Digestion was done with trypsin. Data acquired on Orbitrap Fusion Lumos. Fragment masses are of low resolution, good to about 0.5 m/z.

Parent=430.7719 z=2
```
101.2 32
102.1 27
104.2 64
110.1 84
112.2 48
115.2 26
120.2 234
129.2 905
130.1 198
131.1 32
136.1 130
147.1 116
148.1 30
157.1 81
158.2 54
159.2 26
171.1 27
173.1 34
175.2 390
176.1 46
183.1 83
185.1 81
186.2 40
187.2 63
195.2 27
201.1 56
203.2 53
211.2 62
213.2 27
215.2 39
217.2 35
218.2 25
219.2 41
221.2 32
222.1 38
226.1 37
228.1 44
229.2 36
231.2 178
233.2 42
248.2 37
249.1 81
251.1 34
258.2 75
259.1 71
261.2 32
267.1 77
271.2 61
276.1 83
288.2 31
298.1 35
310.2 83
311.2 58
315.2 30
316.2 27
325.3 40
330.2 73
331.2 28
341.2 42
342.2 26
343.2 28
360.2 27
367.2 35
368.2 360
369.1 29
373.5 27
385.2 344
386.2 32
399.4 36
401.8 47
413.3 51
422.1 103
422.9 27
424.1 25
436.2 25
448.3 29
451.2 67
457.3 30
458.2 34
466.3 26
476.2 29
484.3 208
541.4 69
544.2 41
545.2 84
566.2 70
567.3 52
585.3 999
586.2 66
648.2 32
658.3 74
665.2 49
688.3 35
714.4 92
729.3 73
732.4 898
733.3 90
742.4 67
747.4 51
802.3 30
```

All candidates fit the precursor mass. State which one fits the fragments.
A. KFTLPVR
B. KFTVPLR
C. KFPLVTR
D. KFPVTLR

B, KFTVPLR. Compare the matched b and y ions: 6 for A, 9 for B, 6 for C and 7 for D.

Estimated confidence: 99%
Marked peaks:
m/z 120.2: imm. F
m/z 157.1: y1-H2O
m/z 175.2: y1
m/z 248.2: a2
m/z 258.2: b2-H2O
m/z 276.1: b2
m/z 288.2: y2
m/z 360.2: b3-NH3
m/z 368.2: y3-NH3
m/z 369.1: y3-NH3 M+1
m/z 385.2: y3
m/z 386.2: y3 M+1
m/z 422.1: precursor-H2O++
m/z 476.2: b4
m/z 484.3: y4
m/z 585.3: y5
m/z 586.2: y5 M+1
m/z 714.4: y6-H2O
m/z 732.4: y6
m/z 733.3: y6 M+1